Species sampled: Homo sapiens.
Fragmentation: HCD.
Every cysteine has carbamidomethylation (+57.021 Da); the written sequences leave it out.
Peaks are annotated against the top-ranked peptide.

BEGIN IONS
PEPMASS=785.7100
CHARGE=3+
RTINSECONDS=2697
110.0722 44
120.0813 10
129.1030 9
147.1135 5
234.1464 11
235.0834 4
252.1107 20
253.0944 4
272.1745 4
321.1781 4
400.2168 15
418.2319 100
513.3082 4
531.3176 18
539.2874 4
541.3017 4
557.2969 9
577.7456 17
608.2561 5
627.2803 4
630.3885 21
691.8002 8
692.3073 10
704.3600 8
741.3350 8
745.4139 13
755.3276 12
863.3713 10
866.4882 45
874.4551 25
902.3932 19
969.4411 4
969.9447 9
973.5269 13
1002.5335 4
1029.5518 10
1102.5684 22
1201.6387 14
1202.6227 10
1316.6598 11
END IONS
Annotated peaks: y1+ = 147.1135 | y2+ = 234.1464 | y3+ = 321.1781 | y4+ = 418.2319 | y5+ = 531.3176 | y6+ = 630.3885 | y7+ = 745.4139 | y8+ = 874.4551 | y9+ = 973.5269 | y10+ = 1102.5684 | y11+ = 1201.6387 | y12+ = 1316.6598 | b2+ = 252.1107 | b5+ = 608.2561 | b6+ = 755.3276 | b7+ = 902.3932 | b9++ = 577.7456 | b10++ = 627.2803 | b11++ = 691.8002 | b12++ = 741.3350 | b14++ = 863.3713 | b16++ = 969.4411 | y1-H2O+ = 129.1030 | y4-H2O+ = 400.2168 | y5-H2O+ = 513.3082 | b2-NH3+ = 235.0834 | int. HD = 253.0944 | H immonium = 110.0722 | F immonium = 120.0813 | b11++ isotope = 692.3073 | b16++ isotope = 969.9447
Assignment: HNNNQFFHDVEVEDVLPSSK
Probability correct: 99%
PTMs: none; Formula: C103H151N29O35; Precursor error: +6.5 ppm; Order not fixed by the main ion series: H1-N2, N3-Q5